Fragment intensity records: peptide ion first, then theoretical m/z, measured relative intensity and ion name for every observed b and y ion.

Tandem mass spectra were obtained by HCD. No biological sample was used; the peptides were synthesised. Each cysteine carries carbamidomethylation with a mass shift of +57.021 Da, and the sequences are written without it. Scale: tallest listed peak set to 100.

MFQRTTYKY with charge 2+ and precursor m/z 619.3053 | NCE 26
182.08   7 = y1
279.12   7 = b2
310.18   27 = y2
528.77   27 = b8(2+)
553.79   13 = y8(2+)
765.37   27 = b6
928.43   100 = b7
959.49   13 = y7
1056.53   13 = b8

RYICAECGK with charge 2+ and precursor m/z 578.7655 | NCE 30
147.11   25 = y1
204.13   54 = y2
297.15   5 = b4(2+)
320.17   3 = b2
332.67   5 = b5(2+)
364.16   71 = y3
397.19   4 = b6(2+)
433.26   18 = b3
493.21   10 = y4
564.24   11 = y5
593.29   21 = b4
664.32   30 = b5
724.28   14 = y6
793.37   100 = b6
837.36   6 = y7
953.40   39 = b7
1000.42   9 = y8
1010.42   38 = b8

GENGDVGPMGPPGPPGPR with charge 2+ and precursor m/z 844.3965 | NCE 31
187.07   6 = b2
272.17   1 = y2
301.11   2 = b3
358.14   3 = b4
426.25   4 = y4
473.16   8 = b5
523.30   9 = y5
530.27   8 = y11(2+)
558.78   10 = y12(2+)
572.23   4 = b6
580.32   3 = y6
629.25   2 = b7
677.37   11 = y7
694.34   1 = y15(2+)
774.43   37 = y8
831.45   35 = y9
857.35   1 = b9
962.49   7 = y10
1059.54   51 = y11
1116.56   100 = y12
1215.63   16 = y13
1330.66   5 = y14
1387.68   3 = y15
1501.72   1 = y16

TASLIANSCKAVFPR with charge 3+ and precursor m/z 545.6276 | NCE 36
173.09   92 = b2
175.12   24 = y1
260.12   28 = b3
272.17   48 = y2
373.21   3 = b4
419.24   67 = y3
439.24   4 = y7(2+)
482.76   23 = y8(2+)
518.31   46 = y4
539.78   43 = y9(2+)
575.30   94 = y10(2+)
589.35   100 = y5
631.84   70 = y11(2+)
688.38   15 = y12(2+)
717.44   39 = y6
731.90   22 = y13(2+)
767.41   3 = y14(2+)
877.47   42 = y7
964.50   59 = y8
1078.55   61 = y9
1149.58   90 = y10
1262.67   15 = y11

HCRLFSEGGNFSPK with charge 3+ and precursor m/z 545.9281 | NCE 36
147.11   29 = y1
227.60   9 = b3(2+)
244.17   100 = y2
284.14   4 = b4(2+)
298.10   6 = b2
331.20   15 = y3
357.68   9 = b5(2+)
401.19   8 = b6(2+)
454.20   5 = b3
465.72   13 = b7(2+)
478.27   2 = y4
494.23   9 = b8(2+)
522.74   25 = b9(2+)
567.28   5 = b4
579.76   96 = b10(2+)
649.33   2 = y6
653.29   14 = b11(2+)
669.84   2 = y12(2+)
696.81   6 = b12(2+)
706.35   11 = y7
714.35   7 = b5
749.86   14 = y13(2+)
835.39   4 = y8
922.43   5 = y9
930.43   5 = b7
1044.47   9 = b9
1069.49   1 = y10
1158.51   21 = b10